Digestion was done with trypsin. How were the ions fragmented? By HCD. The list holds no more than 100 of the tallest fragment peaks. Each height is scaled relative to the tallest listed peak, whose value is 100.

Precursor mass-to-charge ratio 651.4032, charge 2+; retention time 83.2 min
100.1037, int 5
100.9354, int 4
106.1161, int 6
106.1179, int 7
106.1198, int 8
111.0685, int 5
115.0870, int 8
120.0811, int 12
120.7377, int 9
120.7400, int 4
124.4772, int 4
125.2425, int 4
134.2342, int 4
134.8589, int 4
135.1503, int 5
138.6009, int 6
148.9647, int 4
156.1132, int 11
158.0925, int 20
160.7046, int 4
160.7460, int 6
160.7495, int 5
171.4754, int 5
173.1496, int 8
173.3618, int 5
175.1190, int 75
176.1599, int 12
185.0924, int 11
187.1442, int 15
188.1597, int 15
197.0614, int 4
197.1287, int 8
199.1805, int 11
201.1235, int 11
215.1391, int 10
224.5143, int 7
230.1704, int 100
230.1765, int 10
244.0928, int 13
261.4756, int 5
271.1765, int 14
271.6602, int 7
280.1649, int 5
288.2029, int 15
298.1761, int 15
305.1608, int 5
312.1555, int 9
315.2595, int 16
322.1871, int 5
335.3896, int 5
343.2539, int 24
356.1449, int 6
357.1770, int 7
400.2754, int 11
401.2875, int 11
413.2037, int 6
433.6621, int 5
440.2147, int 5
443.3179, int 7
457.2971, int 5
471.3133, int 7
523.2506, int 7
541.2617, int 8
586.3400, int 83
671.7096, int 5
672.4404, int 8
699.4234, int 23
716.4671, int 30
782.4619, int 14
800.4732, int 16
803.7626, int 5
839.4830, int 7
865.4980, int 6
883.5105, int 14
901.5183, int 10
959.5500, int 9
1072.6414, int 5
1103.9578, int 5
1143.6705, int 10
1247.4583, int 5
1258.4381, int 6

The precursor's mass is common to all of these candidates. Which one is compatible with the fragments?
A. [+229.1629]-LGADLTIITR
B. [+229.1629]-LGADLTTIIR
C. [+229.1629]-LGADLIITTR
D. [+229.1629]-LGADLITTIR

B
Matched b and y ions stand at 9 for A, 12 for B, 8 for C and 9 for D.

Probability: 0.99
Fragment ions:
230.17 cleaved tag
586.34 b4
175.12 y1
716.47 y6
343.25 b1
699.42 b5
158.09 y1-NH3
800.47 b6
315.26 a1
187.14 LT-CO internal
288.20 y2
782.46 b6-H2O
883.51 b7-H2O
271.18 y2-NH3
244.09 GAD internal
400.28 b2
401.29 y3
215.14 LT internal
901.52 b7
959.55 y9
197.13 LT-H2O internal
443.32 a3
471.31 b3
357.18 GADL internal